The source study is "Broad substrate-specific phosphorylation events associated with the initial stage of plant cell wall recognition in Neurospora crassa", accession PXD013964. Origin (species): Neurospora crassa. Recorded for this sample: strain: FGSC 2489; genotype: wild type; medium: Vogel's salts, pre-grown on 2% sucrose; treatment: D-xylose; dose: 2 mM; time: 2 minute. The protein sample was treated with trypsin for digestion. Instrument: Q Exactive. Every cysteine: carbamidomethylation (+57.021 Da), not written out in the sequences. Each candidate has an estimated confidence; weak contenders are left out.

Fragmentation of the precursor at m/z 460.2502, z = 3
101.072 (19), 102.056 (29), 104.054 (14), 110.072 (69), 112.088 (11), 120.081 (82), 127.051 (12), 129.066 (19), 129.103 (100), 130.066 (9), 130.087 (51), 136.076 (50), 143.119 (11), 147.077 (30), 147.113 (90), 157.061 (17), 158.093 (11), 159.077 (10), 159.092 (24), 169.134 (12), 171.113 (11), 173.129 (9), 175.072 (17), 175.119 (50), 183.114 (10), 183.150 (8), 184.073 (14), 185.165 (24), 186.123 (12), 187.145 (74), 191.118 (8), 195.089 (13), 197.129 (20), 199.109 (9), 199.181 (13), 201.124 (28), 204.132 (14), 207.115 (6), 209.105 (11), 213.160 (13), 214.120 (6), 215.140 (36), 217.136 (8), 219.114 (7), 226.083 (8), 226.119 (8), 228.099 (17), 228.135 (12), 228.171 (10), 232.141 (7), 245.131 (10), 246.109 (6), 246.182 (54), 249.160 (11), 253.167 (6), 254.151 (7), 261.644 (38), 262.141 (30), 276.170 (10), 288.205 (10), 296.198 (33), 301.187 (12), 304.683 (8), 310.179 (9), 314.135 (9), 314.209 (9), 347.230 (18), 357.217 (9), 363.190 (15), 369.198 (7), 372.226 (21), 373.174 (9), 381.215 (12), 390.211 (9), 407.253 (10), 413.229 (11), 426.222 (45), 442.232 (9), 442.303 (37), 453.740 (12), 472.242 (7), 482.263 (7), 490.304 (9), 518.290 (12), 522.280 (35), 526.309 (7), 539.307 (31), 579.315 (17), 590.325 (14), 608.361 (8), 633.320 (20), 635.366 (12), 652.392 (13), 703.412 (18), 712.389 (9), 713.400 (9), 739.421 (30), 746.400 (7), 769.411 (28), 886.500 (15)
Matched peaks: y1-H2O 129.103, y1 147.113, y1-NH3 130.087, imm(Y) 136.076, b3-H2O 296.198, y2-NH3 2+ 147.077, a2 185.165, imm(Q) 101.072, y5 579.315, imm(M) 104.054, b2 213.160, y3 381.215, y2 310.179, b3 314.209, y4 482.263
Peptide call: IVTIMQNPTAYK
Conf.: confident, 99%
Modifications: none | Calculated monoisotopic mass: 1377.7326 Da | Mass error: -2.8 ppm | Share of listed intensity explained: 25% | Cleavages seen: 7 of 11 | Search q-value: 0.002 | Source protein: 40S ribosomal protein S18 (NCU00475, Q7RXX0) | Location: 69-80 | Precursor neutral mass: 1377.729 Da | Stretches of unproven order: I1-V2, I4-N7